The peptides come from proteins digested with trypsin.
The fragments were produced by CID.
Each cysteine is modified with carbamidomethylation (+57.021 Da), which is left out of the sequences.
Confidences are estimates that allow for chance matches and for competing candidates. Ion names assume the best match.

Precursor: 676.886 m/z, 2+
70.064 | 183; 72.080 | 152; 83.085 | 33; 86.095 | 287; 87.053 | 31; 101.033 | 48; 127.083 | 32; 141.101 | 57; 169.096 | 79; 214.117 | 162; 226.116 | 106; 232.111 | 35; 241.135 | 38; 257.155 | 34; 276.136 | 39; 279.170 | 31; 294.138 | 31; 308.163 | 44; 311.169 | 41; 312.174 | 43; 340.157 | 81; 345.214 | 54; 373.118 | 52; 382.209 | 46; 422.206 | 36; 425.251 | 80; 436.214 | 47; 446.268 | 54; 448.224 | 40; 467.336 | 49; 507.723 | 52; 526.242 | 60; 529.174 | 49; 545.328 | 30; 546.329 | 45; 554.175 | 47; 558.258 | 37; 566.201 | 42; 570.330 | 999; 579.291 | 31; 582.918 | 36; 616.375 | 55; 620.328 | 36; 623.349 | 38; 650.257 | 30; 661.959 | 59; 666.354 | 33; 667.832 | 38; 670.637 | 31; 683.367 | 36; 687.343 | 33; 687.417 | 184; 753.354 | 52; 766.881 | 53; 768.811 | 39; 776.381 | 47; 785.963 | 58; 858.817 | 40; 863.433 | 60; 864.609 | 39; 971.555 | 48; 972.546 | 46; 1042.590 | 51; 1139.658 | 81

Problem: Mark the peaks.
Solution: 446.27 y4; 545.33 y5; 616.38 y6; 687.42 y7; 971.56 y10; 1042.59 y11; 1139.66 y12; 570.33 y12^2; 101.03 b1; 214.12 b2; 311.17 b3; 382.21 b4; 666.35 b7; 141.10 internal PA-CO; 169.10 internal PA; 226.12 internal PAG; 340.16 internal PAGN; 70.06 P immonium; 72.08 V immonium; 86.10 L/I immonium

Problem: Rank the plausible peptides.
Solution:
  (carb)-GIPAGNIAAVTGLR (prob. 85%)

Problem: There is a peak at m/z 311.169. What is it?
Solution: m/z 311.169 is identified as b3, representing the first 3 residues (GIP), charge 1+.

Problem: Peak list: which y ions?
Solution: y4, y5, y6, y7, y10, y11 and y12.

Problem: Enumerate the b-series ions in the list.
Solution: b1, b2, b3, b4 and b7.

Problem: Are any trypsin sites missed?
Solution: None.